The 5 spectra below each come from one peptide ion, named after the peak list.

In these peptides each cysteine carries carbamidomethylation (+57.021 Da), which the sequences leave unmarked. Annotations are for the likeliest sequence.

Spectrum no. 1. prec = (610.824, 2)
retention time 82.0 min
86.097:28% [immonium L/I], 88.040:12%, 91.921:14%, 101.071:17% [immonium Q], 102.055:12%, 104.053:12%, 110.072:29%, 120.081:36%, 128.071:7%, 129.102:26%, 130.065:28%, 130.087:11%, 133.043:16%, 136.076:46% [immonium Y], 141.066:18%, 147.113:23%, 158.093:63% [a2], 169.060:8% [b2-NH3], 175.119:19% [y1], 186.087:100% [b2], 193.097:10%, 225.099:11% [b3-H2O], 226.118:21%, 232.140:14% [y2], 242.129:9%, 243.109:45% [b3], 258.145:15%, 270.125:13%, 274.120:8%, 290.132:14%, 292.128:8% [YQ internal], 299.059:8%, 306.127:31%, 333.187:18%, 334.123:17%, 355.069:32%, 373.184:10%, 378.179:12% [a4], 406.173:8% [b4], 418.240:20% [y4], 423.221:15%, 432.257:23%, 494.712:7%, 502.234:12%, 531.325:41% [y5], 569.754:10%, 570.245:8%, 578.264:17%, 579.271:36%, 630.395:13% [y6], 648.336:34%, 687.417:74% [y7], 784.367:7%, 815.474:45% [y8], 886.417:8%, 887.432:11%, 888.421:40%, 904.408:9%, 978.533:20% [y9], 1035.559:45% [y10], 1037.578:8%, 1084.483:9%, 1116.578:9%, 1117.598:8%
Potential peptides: {"NAGYQGVLSVGR": "confident"}
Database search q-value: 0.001; Order not fixed by the main ion series: N1-A2, S9-V10

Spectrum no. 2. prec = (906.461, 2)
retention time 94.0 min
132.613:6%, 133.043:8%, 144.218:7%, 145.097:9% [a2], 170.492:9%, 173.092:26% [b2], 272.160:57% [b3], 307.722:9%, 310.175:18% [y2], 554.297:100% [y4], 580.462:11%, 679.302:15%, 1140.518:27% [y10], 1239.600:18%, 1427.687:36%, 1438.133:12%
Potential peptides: {"TAVVSTINGDSNVPFYK": "probable"}
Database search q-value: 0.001; Order not fixed by the main ion series: T1-A2, V4-I7, N8-V13, P14-F15, Y16-K17

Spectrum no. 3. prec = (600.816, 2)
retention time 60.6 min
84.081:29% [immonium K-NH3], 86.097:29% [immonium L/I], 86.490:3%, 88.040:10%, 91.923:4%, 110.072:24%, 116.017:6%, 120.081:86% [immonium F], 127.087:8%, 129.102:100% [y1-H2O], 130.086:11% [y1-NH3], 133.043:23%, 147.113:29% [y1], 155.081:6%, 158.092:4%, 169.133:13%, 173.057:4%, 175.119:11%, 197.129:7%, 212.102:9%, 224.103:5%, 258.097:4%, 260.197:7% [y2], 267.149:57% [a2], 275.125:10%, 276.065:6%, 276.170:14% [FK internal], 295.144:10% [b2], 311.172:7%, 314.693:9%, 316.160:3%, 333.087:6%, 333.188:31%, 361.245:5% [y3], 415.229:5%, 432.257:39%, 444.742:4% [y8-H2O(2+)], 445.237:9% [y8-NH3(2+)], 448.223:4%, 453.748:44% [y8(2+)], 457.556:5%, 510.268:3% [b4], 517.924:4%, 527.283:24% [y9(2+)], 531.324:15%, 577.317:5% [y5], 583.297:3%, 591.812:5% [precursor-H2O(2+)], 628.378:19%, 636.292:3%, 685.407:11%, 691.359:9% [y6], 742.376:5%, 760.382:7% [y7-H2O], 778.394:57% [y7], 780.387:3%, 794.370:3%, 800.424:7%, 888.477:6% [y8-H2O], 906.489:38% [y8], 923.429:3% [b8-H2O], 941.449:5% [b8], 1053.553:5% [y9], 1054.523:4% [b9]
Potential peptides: {"FFKSNSETIK": "confident"}
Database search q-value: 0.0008; Order not fixed by the main ion series: S6-E7

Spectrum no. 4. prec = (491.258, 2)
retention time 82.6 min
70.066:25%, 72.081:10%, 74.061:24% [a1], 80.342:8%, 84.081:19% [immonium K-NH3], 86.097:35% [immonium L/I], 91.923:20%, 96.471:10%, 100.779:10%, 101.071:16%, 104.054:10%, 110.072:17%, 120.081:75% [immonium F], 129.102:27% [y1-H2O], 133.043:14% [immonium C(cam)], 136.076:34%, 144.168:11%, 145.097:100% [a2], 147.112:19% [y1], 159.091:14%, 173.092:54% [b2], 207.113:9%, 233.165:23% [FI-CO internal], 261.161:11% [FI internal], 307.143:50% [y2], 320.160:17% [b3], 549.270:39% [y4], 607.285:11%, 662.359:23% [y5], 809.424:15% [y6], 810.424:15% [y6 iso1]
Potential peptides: {"TAFILECK": "confident"}
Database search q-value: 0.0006; Order not fixed by the main ion series: T1-A2, L5-E6

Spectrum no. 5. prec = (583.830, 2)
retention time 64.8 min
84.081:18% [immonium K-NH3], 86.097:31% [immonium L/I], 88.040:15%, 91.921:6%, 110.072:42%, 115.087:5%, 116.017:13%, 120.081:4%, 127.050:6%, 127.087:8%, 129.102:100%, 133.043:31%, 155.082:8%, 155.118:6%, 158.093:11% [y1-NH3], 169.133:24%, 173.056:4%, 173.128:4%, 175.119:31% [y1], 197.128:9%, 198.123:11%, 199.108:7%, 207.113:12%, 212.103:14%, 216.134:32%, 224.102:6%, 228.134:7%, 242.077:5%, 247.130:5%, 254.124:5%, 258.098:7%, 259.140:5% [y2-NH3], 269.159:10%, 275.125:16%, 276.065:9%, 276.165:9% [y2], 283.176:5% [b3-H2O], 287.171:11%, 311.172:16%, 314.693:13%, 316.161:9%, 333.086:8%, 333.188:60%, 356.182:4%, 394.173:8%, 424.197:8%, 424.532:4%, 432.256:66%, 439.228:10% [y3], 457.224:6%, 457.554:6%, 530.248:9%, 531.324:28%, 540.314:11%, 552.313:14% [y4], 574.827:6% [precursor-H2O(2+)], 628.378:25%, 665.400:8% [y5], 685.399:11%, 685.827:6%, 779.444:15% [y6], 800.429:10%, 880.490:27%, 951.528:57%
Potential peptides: {"TKASNLLYTR": "probable"}
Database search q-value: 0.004; Order not fixed by the main ion series: T1-S4

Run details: Proteolysis was carried out with trypsin. The mass spectrometer used was Q Exactive, with HCD as the fragmentation method.